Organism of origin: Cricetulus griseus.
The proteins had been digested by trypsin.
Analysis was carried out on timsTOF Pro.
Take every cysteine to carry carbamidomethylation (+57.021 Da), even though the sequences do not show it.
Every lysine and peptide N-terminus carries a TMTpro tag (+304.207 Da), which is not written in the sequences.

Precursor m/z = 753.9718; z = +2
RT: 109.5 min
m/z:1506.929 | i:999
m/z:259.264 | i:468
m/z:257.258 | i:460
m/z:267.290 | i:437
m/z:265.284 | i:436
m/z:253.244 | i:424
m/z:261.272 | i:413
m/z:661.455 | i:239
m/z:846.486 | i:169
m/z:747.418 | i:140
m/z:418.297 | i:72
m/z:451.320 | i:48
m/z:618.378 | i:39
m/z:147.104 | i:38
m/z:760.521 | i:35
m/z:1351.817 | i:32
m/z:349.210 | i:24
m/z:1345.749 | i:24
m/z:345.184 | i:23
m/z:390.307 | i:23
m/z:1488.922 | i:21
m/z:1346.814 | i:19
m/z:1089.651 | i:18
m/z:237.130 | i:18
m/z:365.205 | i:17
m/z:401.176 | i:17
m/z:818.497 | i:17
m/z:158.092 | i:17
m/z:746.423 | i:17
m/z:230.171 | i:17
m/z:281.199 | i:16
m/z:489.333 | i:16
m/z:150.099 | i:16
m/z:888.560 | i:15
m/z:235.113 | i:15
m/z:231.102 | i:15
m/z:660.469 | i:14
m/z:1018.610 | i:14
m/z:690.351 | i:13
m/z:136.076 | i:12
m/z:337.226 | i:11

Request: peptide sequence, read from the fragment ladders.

Precursor m/z 753.9718, charge 2+, neutral mass 1505.929 Da.

Starting from water plus a proton (19.018), the y series reads from the C-terminus:
y1 451.320: +432.302 = K(+304.21)
y3 661.455: +210.135 = a gap (could be L/I + P, in either order)
y4 760.521: +99.066 = V
y6 1018.610: +258.089 = tentatively E + E
y7 1089.651: +71.041 = A
The whole peptide (MH+) lies 417.29 above the last y ion, matching L/I with the terminal +304.21

The b series goes from the N-terminus, and its starting value is a proton (1.007):
b1 418.297: +417.290 = L/I with the terminal +304.21
b2 489.333: +71.036 = A
b3 618.378: +129.045 = E
b4 747.418: +129.040 = E
b5 846.486: +99.068 = V
Whole peptide (MH+, less water) minus the last b ion: 642.44 = an unresolved gap

These singly charged ions give only part of the sequence: LAEEV<210.135>K. Mass does not tell L from I, so L stands for either.

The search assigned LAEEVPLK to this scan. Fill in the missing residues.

Gap 210.135 -> PL (210.137)
Total: 1505.931 Da calculated, 1505.929 Da from the precursor.

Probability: 0.99
Labelled peaks:
390.307: a1
418.297: b1
451.320: y1
489.333: b2
618.378: b3
661.455: y3
747.418: b4
760.521: y4
818.497: a5
846.486: b5
1018.610: y6
1089.651: y7
1506.929: parent